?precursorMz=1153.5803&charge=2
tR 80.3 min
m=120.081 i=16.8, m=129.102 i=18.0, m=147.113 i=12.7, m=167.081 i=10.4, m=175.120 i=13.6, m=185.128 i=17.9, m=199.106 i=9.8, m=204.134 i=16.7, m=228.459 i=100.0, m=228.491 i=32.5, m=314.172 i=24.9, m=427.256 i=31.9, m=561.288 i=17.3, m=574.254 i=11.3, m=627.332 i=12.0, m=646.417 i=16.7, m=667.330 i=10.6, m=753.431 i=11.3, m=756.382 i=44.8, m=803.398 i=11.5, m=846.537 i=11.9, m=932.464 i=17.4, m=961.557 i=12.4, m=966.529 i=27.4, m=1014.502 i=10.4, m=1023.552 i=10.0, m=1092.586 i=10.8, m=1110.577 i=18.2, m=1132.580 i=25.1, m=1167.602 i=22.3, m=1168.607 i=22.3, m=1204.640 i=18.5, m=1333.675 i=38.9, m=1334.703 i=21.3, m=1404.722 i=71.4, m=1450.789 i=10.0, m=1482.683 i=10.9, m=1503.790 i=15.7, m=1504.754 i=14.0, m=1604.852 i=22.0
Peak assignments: 129.102 = y1-H2O | 147.113 = y1 | 185.128 = b2 | 314.172 = b3 | 574.254 = b5 | 646.417 = y6 | 846.537 = y8 | 961.557 = y9 | 1204.640 = y11 | 1333.675 = y12 | 1404.722 = y13 | 1503.790 = y14 | 1604.852 = y15
Matches: {"LAEMEQTVAEQDDSLSSLLVK": 0.99}
PTMs: none
Chemical formula: C97H164N24O38S
Explained intensity: 34%
Cleavages seen: 12 of 20
Neutral mass: 2305.146 Da

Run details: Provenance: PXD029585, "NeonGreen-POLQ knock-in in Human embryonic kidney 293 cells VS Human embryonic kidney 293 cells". Sample source (organism): Homo sapiens. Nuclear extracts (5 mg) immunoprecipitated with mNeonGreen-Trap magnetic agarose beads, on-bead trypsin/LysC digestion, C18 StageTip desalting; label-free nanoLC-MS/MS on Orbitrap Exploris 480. Recorded for this sample: strain: HEK-293T; material: nuclear extract; extract: mNeonGreen-Trap immunoprecipitation. The peptides come from proteins digested with trypsin. Measured on Orbitrap Exploris 480 (HCD).